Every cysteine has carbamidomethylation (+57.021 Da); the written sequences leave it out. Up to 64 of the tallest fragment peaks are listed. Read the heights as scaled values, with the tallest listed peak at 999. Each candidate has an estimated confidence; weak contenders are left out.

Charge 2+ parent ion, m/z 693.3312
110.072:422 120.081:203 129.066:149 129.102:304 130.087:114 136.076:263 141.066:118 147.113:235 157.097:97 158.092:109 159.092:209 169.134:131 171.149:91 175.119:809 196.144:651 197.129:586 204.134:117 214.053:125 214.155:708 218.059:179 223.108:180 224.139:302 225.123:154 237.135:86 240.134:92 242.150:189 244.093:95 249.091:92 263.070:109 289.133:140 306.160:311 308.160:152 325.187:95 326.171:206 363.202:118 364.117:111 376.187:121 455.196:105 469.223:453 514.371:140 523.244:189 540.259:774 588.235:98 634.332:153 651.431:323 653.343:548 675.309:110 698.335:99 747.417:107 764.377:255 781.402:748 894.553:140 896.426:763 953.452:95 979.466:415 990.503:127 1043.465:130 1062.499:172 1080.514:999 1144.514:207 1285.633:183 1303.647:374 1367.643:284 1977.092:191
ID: QLTM(ox)DQLAYMR
Est. probability: 99%
Mods: oxidation on M4; Molecular formula: C58H96N16O19S2; Monoisotopic mass: 1384.6479 Da; Precursor mass error: -0.0 ppm; Explained intensity: 57%; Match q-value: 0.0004; Precursor neutral mass: 1384.648 Da; Stretches of unproven order: Q1-L2
Assignments: 136.08 = Imm-Y, 158.09 = y1-NH3, 175.12 = y1, 214.16 = a2, 224.14 = b2-H2O, 225.12 = b2-NH3, 242.15 = b2, 244.09 = int. DQ, 249.09 = int. TM(ox), 263.07 = int. M(ox)D, 289.13 = y2-NH3, 306.16 = y2, 325.19 = b3-H2O, 326.17 = b3-NH3, 364.12 = int. TM(ox)D, 469.22 = y3, 540.26 = y4, 588.24 = b5-NH3, 653.34 = y5, 764.38 = y6-NH3, 781.40 = y6, 896.43 = y7, 979.47 = y8-CH4SO, 1043.47 = y8, 1062.50 = b9-H2O, 1080.51 = y9-CH4SO, 1144.51 = y9

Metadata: Organisms in this study: Spodoptera frugiperda and Trichoplusia ni. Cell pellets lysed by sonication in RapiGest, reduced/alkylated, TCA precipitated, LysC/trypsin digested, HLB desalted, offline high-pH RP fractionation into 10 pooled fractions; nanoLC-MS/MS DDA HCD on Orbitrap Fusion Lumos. Sample details: strain: Sf21; material: cells; extract: tryptic peptides, high pH reversed-phase prefractionated; method: MaxQuant Andromeda peak list, HCD FTMS. Digestion of the proteins employed trypsin. Where isotope peaks gave a fragment's charge, it was converted to its singly charged m/z.